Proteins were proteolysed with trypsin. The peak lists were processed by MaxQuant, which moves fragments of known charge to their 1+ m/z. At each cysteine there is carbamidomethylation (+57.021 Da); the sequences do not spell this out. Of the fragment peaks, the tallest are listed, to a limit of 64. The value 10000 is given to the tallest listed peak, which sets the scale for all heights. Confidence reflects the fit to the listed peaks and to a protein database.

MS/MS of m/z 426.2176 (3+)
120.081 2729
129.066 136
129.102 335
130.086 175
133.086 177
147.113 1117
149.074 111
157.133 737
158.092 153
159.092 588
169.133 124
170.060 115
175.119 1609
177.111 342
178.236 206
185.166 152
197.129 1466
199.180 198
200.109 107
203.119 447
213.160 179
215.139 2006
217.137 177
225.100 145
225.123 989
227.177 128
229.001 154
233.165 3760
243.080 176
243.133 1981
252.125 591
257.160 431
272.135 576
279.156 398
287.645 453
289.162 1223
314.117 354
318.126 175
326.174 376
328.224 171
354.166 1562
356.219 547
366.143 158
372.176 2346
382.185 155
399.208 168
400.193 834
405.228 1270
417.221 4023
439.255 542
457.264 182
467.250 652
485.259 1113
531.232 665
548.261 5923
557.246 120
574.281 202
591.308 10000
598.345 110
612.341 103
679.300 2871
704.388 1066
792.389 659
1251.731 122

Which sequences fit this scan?
ELEILMMQNR
Match probability: 99%

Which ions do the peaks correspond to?
ion	m/z
y1-NH3	158.092
y1	175.119
internal IL-CO	199.180
a2	215.139
b2-H2O	225.123
internal IL	227.177
b2	243.133
y2-NH3	272.135
y2	289.162
b3-H2O	354.166
internal LEI	356.219
b3	372.176
y3-H2O	399.208
y3-NH3	400.193
y3	417.221
a4	457.264
b4-H2O	467.250
b4	485.259
y4-NH3	531.232
y4	548.261
b5	598.345
y5	679.300
y6	792.389

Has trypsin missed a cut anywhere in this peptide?
No site was missed.

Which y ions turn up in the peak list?
y1, y2, y3, y4, y5 and y6.

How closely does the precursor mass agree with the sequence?
The m/z calculates to 426.2178, so the error is -0.4 ppm.